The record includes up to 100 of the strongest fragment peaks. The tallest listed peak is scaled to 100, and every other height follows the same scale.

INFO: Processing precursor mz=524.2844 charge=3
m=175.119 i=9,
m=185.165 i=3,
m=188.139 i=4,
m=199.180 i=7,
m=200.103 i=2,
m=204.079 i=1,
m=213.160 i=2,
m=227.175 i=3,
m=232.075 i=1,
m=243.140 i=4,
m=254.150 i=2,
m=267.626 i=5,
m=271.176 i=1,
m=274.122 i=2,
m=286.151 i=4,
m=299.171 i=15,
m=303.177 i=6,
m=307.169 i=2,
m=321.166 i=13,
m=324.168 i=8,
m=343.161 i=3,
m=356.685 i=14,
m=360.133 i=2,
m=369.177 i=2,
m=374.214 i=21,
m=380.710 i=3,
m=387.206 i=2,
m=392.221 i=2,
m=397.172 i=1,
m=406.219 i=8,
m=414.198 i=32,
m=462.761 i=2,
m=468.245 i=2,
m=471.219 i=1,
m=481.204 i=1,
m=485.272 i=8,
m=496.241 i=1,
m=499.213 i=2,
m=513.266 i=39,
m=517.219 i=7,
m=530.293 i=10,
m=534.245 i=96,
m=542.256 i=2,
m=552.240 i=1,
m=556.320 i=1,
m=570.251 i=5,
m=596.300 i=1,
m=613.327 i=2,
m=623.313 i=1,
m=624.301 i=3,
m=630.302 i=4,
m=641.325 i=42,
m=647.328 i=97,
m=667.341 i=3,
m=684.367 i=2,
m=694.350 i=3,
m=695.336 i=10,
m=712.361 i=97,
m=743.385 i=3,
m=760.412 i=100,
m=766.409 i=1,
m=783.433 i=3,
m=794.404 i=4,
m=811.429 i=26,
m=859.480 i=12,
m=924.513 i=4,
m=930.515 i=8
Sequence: (cam)-LQDVQAVLLC(cam)AQR
Confidence: 65%
Identified fragments:
- y1, 175.119
- int(VL-CO), 185.165
- int(LL-CO), 199.180
- int(QA), 200.103
- int(C(cam)A-CO), 204.079
- int(VL), 213.160
- int(LL), 227.175
- int(C(cam)A), 232.075
- y4^2+, 267.626
- a2, 271.176
- int(LC(cam)), 274.122
- y2-NH3, 286.151
- b2, 299.171
- y2, 303.177
- y5^2+, 324.168
- int(QDV), 343.161
- int(C(cam)AQ), 360.133
- y3, 374.214
- y6^2+, 380.710
- int(LLC(cam)), 387.206
- b3-NH3, 397.172
- b3, 414.198
- int(QDVQ), 471.219
- a4, 485.272
- b4-NH3, 496.241
- b4, 513.266
- y4-NH3, 517.219
- y4, 534.245
- a5, 613.327
- b5-H2O, 623.313
- b5-NH3, 624.301
- y5-NH3, 630.302
- b5, 641.325
- y5, 647.328
- a6, 684.367
- b6-H2O, 694.350
- b6-NH3, 695.336
- b6, 712.361
- y6-NH3, 743.385
- y6, 760.412
- a7, 783.433
- b7-NH3, 794.404
- b7, 811.429
- y7, 859.480
- b8, 924.513
- y8, 930.515

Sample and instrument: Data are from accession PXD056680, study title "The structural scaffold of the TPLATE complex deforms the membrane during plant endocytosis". Material from Arabidopsis thaliana was analysed. Proteins were proteolysed with trypsin.